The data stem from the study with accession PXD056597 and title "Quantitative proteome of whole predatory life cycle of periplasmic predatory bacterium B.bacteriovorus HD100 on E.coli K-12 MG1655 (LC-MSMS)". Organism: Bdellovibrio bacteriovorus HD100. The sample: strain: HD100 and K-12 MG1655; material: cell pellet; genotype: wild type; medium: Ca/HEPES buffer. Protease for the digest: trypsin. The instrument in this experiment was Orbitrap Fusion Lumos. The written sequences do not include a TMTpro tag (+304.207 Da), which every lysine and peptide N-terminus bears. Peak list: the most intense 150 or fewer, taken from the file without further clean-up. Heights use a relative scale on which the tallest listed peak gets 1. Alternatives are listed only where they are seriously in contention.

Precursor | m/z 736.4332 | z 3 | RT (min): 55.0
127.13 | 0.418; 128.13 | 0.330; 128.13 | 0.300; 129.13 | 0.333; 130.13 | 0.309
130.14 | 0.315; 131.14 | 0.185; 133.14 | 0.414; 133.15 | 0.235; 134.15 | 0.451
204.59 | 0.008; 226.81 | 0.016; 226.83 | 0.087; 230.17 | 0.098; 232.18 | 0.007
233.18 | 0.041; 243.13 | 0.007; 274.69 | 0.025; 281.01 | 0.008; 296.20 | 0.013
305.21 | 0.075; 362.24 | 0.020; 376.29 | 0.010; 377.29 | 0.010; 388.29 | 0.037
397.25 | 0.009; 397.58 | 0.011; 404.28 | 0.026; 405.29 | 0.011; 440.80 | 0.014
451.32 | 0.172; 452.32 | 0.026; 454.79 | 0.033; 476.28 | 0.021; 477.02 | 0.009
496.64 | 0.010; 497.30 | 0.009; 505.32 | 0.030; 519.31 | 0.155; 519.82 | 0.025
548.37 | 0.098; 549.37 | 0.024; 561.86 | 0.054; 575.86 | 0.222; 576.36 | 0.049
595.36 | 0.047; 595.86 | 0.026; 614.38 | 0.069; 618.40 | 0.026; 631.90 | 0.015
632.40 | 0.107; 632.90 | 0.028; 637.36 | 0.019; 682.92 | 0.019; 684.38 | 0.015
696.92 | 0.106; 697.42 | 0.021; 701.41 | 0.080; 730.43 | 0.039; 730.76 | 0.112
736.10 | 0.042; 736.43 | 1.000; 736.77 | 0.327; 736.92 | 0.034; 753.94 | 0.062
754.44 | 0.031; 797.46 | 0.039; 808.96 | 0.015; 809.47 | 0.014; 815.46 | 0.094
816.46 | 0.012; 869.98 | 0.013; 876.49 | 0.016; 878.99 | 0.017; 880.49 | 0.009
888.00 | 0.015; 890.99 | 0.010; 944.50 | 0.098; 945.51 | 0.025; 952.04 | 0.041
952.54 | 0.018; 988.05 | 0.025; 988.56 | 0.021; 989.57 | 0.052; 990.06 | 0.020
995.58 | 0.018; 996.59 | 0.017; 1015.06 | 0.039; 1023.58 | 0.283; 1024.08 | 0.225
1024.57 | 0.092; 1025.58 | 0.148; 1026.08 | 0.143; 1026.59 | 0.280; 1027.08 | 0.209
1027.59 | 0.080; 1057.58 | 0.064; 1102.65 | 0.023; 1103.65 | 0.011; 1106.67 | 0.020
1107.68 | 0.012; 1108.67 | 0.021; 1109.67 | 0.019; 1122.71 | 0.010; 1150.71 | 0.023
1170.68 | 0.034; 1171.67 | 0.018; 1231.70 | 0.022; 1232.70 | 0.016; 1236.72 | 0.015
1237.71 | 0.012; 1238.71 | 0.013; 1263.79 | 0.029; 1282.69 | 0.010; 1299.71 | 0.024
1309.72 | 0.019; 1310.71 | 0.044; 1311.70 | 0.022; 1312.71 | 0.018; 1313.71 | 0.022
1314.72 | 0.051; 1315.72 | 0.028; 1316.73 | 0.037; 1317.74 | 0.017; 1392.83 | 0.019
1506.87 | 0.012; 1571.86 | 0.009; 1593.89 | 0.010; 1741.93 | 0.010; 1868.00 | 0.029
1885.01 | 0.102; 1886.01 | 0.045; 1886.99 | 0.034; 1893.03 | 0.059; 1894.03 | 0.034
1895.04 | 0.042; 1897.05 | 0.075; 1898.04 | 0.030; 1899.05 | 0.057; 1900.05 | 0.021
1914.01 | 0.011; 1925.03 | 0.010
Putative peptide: GNKELIENSYK (almost certain)
Calculated monoisotopic mass: 2206.2779 Da
Matched intensity: 64%
Bonds covered: 10 of 10
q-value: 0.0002
Taxon: Bdellovibrio bacteriovorus
Annotation: prec³⁺ (736.43), tag reporter (134.15), tag reporter (127.13), tag reporter (133.14), tag reporter (129.13), tag reporter (128.13), prec³⁺ M+1 (736.77), tag reporter (130.14), tag reporter (130.13), tag reporter (128.13), tag reporter (133.15), b5²⁺ (575.86), tag reporter (131.14), y1 (451.32), b4²⁺ (519.31), prec-NH3³⁺ (730.76), b6²⁺ (632.40), b7²⁺ (696.92), y5 (944.50), y4 (815.46), y3 (701.41), tag ion (305.21), y2 (614.38), y6 (1057.58), b8²⁺ (753.94), b5²⁺ M+1 (576.36), prec-H2O³⁺ (730.43), b9²⁺ (797.46), y7 (1170.68), b3²⁺ (454.79), b8²⁺ M+1 (754.44), b6 (1263.79), b6²⁺ M+1 (632.90), y1 M+1 (452.32), b4²⁺ M+1 (519.82), y5 M+1 (945.51), y8 (1299.71), b5 (1150.71), b7²⁺ M+1 (697.42), b2 (476.28), b1 (362.24), b7 (1392.83), y7 M+1 (1171.67), b10²⁺ (878.99), y3-NH3 (684.38), b10-H2O²⁺ (869.98), y4 M+1 (816.46), b8 (1506.87), a5 (1122.71), y8-NH3 (1282.69), int EL (243.13)